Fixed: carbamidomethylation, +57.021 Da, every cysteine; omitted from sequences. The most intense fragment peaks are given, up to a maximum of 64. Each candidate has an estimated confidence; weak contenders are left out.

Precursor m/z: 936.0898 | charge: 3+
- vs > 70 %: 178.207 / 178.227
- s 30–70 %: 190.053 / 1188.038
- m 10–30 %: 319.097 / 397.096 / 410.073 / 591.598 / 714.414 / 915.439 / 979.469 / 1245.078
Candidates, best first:
1. (+42.01)-M(+15.99)ELGSCLEGGREAAEEEGEPEVK(+114.04)K	55%
Neutral mass: 2805.248 Da
Annotated peaks: 190.053 b1; 319.097 b2; 714.414 y5; 979.469 y17++; 1188.038 y21++

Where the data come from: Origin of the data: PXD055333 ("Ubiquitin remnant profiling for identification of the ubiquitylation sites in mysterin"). Taxonomy: Homo sapiens. Sample conditions: strain: HEK293T; material: cells; genotype: mysterin RING finger and ATPase mutant (H4014N/K2426A/K2775A) overexpression; extract: K-ε-GG ubiquitin remnant peptide enrichment. Enzymatic digestion was performed using trypsin. Recorded with HCD fragmentation (instrument: Orbitrap Fusion Lumos).